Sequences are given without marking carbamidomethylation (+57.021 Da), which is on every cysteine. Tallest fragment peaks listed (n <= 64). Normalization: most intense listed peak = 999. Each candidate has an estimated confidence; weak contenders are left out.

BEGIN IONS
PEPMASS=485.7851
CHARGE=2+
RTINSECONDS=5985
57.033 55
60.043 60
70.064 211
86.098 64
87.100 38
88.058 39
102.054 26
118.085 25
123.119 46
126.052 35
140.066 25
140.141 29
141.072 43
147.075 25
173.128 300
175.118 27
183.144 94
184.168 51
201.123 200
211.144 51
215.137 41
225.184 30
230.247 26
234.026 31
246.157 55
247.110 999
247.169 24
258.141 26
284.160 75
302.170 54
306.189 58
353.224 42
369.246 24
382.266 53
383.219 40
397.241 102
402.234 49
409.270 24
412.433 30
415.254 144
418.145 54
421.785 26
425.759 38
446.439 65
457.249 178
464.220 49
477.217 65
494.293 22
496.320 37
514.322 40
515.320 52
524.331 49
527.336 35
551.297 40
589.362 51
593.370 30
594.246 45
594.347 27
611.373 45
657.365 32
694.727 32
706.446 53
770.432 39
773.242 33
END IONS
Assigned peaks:
imm(P)	70.064
a2	173.128
b2	201.123
int. PL	211.144
int. IT	215.137
y2	247.110
b3-H2O	284.160
b3	302.170
b4-H2O	397.241
b4	415.254
y4	457.249
b5	514.322
b6	611.373
b7-H2O	706.446
Peptide call: SITIVPLPM
Assignment confidence: 0.99
Modified residues: none; Formula: C45H79N9O12S; Calculated monoisotopic mass: 969.5569 Da; Explained intensity: 55%; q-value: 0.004; Protein: Complex I NDUFA9 subunit family protein (HFX_2262, I3R6U0); Position in protein: 235-243; Taxon: Haloferax mediterranei; Measured neutral mass: 969.556 Da; Order taken from the database: S1-I2, P8-M9

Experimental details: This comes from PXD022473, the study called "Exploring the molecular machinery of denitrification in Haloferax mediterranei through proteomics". The biological material was derived from Haloferax mediterranei ATCC 33500. Recorded for this sample: strain: R-4 (ATCC 33500); material: membrane fraction (detergent micelles); genotype: wild type; treatment: anaerobic with 50 mM nitrate (denitrifying); time: 6 days anaerobic incubation; medium: 20% salt water with 0.5% yeast extract; extract: Triton X-100 solubilised membrane proteins; method: reversed-phase peptide LC, positive ESI QTOF, Auto MS/MS. Digestion was done with trypsin. How were the ions fragmented? By CID.